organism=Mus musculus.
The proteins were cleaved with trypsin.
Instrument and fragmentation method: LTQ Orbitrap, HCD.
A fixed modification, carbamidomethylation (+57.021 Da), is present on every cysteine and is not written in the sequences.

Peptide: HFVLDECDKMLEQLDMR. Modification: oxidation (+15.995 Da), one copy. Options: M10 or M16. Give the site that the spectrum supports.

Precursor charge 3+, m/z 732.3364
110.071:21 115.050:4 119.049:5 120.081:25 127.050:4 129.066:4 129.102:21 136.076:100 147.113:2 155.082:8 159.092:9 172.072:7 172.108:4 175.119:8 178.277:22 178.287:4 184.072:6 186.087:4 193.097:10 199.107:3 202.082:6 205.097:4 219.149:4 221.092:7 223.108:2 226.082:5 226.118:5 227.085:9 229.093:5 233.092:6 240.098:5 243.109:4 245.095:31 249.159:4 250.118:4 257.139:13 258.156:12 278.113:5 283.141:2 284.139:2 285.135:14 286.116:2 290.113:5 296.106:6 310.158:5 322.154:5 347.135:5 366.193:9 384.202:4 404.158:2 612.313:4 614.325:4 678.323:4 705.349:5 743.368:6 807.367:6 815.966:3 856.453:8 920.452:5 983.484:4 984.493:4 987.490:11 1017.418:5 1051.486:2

The observation of y2 at 322.154, y6 at 807.367 and y7 at 920.452 is consistent with M16 and inconsistent with M10. It is on M16, making the peptide HFVLDECDKMLEQLDM[+15.9949]R.

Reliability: firm, 99%
Peak assignments: immonium H at 110.071, immonium F at 120.081, y1 at 175.119, a2 at 257.139, y2-CH4SO at 258.156, b2 at 285.135, y2 at 322.154, b3-H2O at 366.193, b3 at 384.202, internal-CDK at 404.158, b5 at 612.313, y5-CH4SO at 614.325, y5 at 678.323, y6-CH4SO at 743.368, y6 at 807.367, y7-CH4SO at 856.453, y7 at 920.452, y8-CH4SO at 987.490, y8 at 1051.486